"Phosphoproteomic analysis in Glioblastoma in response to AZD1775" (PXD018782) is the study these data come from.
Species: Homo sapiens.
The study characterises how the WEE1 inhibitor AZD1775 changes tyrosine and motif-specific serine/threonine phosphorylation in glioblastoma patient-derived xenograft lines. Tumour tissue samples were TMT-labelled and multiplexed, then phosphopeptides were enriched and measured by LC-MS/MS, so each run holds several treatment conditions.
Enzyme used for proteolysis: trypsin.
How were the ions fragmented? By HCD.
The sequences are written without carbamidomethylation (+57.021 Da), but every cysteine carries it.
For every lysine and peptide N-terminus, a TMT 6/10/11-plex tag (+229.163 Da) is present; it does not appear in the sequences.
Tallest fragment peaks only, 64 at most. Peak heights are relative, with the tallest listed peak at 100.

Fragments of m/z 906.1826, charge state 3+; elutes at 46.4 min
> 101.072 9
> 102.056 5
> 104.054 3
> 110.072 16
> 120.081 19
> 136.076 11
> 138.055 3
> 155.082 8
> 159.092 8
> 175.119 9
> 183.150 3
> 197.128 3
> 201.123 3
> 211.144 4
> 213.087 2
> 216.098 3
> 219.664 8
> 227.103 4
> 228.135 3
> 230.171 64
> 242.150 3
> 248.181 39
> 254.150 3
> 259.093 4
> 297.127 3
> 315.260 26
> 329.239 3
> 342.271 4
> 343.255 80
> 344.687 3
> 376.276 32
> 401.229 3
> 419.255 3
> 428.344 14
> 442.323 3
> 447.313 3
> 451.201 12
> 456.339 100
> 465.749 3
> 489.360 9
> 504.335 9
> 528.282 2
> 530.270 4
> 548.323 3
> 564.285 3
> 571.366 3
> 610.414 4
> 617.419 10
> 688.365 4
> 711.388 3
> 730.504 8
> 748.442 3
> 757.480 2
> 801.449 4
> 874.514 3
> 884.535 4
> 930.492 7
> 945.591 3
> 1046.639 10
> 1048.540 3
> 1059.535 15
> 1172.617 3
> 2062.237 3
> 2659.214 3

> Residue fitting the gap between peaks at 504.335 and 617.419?
Difference 113.084, in line with leucine or isoleucine (L/I) (residue mass 113.084).

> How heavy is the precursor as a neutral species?
It is 2715.526 Da, since (m/z − 1.00728) × 3 gives that value.

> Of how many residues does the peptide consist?
20 residues long.

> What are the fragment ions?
[(376.276, "y1"), (504.335, "y2"), (617.419, "y3"), (730.504, "y4"), (945.591, "y6"), (1046.639, "y7"), (688.365, "b4"), (801.449, "b5"), (930.492, "b6"), (1059.535, "b7"), (1172.617, "b8"), (101.072, "Q immonium"), (102.056, "E immonium"), (230.171, "cleaved tag")]

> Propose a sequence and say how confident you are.
CLNALEELGTLQVTSQILQK
Posterior probability: 98%

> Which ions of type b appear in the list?
b4, b5, b6, b7 and b8.

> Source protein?
Hepatoma-derived growth factor-related protein 2 (HDGFL2, Q7Z4V5), residues 496 to 515.